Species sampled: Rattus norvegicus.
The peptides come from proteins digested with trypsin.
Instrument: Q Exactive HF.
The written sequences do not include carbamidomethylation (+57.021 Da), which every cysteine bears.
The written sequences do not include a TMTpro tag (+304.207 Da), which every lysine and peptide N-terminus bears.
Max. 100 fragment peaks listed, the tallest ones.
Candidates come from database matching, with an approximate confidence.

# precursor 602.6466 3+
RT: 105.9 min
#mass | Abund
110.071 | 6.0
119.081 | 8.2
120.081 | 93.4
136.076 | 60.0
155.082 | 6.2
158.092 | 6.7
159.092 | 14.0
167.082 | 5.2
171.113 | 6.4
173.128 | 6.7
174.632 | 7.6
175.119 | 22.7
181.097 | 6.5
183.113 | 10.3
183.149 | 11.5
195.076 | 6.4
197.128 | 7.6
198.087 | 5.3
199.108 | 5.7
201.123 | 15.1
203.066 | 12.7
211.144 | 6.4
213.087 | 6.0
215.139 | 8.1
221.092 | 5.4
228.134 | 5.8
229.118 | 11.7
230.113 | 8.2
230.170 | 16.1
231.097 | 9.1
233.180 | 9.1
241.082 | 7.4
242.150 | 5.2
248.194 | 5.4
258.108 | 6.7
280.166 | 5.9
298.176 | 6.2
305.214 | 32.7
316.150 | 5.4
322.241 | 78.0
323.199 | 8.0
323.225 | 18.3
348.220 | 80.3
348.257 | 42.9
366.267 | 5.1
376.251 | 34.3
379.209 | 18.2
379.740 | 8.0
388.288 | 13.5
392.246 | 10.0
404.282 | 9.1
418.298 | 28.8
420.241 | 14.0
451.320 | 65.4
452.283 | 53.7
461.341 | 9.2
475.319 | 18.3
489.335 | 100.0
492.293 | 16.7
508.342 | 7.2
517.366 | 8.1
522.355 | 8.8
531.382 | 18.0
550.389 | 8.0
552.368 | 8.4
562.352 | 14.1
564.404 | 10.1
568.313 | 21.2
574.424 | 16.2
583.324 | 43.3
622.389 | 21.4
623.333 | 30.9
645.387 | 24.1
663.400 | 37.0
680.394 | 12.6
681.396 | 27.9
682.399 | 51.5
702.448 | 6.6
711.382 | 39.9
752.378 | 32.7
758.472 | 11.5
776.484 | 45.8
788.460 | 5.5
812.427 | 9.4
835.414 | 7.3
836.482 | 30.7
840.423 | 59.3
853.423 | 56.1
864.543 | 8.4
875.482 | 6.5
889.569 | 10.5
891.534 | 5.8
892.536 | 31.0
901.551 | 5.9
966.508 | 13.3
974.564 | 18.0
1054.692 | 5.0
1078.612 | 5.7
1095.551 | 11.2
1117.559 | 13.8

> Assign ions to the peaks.
175.119: y1
379.209: y3
492.293: y4
623.333: y5
752.378: y6
853.423: y7
966.508: y8
1095.551: y9
452.283: b1
583.324: b2
711.382: b3
840.423: b4
158.092: y1-NH3
835.414: y7-H2O
812.427: a4
120.081: Imm-F
305.214: whole tag

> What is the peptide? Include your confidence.
1) FMQELTEMLGFR	0.99